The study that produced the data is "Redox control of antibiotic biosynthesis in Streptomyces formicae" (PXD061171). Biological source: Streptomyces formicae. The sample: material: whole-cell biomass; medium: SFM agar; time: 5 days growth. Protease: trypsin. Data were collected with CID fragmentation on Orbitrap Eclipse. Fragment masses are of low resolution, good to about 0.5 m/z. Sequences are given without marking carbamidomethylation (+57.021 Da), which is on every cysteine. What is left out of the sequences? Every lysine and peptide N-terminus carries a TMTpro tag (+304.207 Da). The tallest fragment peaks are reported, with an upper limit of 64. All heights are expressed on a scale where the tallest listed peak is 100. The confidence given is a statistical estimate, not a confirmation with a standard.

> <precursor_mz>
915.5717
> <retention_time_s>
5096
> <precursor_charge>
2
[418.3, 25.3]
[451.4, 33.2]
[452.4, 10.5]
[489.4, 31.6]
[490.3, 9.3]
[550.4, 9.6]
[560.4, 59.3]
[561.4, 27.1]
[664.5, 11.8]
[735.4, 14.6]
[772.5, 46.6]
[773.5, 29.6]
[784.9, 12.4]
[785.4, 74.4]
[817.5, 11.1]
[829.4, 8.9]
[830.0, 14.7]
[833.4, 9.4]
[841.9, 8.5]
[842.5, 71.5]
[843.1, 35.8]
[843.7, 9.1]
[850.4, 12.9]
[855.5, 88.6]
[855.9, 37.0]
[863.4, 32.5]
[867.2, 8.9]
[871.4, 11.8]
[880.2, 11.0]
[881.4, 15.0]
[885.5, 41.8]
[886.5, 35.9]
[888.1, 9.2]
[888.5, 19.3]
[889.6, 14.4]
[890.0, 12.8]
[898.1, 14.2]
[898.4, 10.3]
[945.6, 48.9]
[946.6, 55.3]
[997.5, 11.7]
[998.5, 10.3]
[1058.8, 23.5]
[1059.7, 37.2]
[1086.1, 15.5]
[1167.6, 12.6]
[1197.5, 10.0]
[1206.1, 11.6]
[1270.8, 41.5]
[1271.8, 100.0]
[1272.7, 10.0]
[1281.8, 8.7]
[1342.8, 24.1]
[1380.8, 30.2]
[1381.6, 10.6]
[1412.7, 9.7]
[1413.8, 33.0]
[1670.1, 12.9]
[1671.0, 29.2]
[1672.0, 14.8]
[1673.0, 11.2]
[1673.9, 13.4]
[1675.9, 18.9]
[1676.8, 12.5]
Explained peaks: [(451.4, "y1"), (550.4, "y2"), (664.5, "y3"), (735.4, "y4"), (945.6, "y6"), (1058.8, "y7"), (1270.8, "y9"), (1412.7, "y11"), (418.3, "b1"), (489.4, "b2"), (560.4, "b3"), (772.5, "b5"), (885.5, "b6"), (452.4, "y1 13C"), (490.3, "b2 13C"), (561.4, "b3 13C"), (773.5, "b5 13C")]
Sequences that fit:
- LAAPDIPLANVK | confident
Elemental formula: C72[13C]14H146N16[15N]4O22; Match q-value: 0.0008; Order not fixed by the main ion series: P4-D5, P7-L8